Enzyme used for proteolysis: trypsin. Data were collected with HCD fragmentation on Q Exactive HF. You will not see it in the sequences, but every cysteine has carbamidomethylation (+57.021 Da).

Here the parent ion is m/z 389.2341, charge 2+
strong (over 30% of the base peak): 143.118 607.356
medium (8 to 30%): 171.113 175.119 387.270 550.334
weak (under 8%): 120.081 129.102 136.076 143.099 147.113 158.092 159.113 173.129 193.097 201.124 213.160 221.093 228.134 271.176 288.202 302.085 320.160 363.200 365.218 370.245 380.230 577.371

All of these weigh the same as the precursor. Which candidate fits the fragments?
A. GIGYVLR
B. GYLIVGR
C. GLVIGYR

A, sequence GIGYVLR.

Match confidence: confident
Annotated peaks:
136.076,Y immonium
143.118,a2+
158.092,y1-NH3+
171.113,b2+
175.119,y1+
193.097,int. GY-CO
213.160,int. VL
221.093,int. GY
228.134,b3+
271.176,y2-NH3+
288.202,y2+
320.160,int. GYV
370.245,y3-NH3+
380.230,p-H2O++
387.270,y3+
550.334,y4+
607.356,y5+